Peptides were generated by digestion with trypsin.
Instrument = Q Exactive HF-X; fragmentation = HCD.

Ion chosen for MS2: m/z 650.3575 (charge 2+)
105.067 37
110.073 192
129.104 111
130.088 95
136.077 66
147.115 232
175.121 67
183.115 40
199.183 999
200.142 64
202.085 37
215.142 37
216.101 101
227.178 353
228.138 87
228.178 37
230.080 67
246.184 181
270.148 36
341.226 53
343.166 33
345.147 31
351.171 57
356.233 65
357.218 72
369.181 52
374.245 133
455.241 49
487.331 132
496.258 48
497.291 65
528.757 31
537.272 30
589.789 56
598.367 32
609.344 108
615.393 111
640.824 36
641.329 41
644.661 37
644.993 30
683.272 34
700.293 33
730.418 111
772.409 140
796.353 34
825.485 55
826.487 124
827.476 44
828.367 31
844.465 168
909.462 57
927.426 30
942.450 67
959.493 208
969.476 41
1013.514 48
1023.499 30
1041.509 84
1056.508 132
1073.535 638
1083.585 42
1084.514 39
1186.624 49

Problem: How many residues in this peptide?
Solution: Its length is 11 residues.

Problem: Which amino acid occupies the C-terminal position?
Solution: Lysine, written K.

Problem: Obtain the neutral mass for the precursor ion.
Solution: By the relation M = (m/z − 1.00728) × 2, M is 1298.700 Da.

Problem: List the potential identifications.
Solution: LLNDNDQLQVK
Assignment confidence: confident, 99%

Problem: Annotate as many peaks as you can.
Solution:
147.115 → y1 +K
246.184 → y2 +V
374.245 → y3 +Q
487.331 → y4 +L
615.393 → y5 +Q
730.418 → y6 +D
844.465 → y7 +N
959.493 → y8 +D
1073.535 → y9 +N
537.272 → y9++
1186.624 → y10 +L
227.178 → b2 +LL
341.226 → b3 +N
129.104 → y1-H2O
130.088 → y1-NH3
356.233 → y3-H2O
357.218 → y3-NH3
598.367 → y5-NH3
1056.508 → y9-NH3
528.757 → y9-NH3++
796.353 → b7-NH3
199.183 → a2
200.142 → internal-LN-CO
202.085 → internal-ND-CO
228.138 → internal-LN
230.080 → internal-ND
343.166 → internal-LND

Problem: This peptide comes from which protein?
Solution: Cell division initiation protein DivIVA (C122C_1886, A0A9Q3XTJ8, Leuconostoc gasicomitatum), residues 47 to 57.